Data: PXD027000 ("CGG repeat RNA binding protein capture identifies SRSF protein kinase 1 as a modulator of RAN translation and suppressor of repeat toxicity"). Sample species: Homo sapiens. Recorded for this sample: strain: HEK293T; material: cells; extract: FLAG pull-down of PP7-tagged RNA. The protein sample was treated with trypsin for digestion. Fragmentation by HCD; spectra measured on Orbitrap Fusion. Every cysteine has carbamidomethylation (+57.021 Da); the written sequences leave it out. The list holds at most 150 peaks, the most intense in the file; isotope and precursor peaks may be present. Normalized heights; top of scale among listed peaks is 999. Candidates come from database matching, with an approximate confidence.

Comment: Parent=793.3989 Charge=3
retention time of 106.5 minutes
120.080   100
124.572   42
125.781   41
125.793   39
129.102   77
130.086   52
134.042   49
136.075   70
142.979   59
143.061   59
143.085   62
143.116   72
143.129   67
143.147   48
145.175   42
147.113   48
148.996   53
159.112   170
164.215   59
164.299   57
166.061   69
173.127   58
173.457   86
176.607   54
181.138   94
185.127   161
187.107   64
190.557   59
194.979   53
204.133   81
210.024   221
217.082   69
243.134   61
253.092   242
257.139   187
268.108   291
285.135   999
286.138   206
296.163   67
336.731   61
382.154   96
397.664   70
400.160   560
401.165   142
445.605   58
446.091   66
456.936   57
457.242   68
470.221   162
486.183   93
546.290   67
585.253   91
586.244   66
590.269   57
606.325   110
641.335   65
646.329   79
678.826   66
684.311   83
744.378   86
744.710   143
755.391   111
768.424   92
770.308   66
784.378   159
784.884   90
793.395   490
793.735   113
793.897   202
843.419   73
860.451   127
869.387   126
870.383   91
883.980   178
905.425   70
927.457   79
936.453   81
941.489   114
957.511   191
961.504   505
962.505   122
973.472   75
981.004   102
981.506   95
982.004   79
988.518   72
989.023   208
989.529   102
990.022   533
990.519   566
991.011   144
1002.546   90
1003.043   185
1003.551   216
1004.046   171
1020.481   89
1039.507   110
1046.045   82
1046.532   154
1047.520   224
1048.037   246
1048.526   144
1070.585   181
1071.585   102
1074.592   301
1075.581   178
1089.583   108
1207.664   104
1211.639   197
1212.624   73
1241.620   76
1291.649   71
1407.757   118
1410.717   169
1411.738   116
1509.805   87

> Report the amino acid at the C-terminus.
Arginine [R].

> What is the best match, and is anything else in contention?
1. FHDPDSAVVAQHLTNTVFVDR[+10.0083] (confident, 99%)

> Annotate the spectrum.
120.080 [immonium F]; 185.127 [y1]; 253.092 [int(HD)]; 257.139 [a2]; 285.135 [b2]; 286.138 [b2 isotope]; 382.154 [b3-H2O]; 400.160 [b3]; 401.165 [b3 isotope]; 470.221 [int(PDSAV)]; 546.290 [y4]; 606.325 [y10++]; 744.378 [y20+++]; 744.710 [y20+++ isotope]; 755.391 [y13++]; 770.308 [b7]; 793.395 [precursor+++]; 793.735 [precursor+++ isotope]; 843.419 [y7-NH3]; 860.451 [y7]; 869.387 [b8]; 870.383 [b8 isotope]; 883.980 [y16++]; 941.489 [y17++]; 961.504 [y8]; 962.505 [y8 isotope]; 981.004 [y18-H2O++]; 981.506 [y18-H2O++ isotope]; 982.004 [y18-H2O++ 2nd isotope]; 990.022 [y18++]; 990.519 [y18++ isotope]; 1047.520 [y19++]; 1074.592 [y9]; 1211.639 [y10]; 1410.717 [y12]; 1509.805 [y13]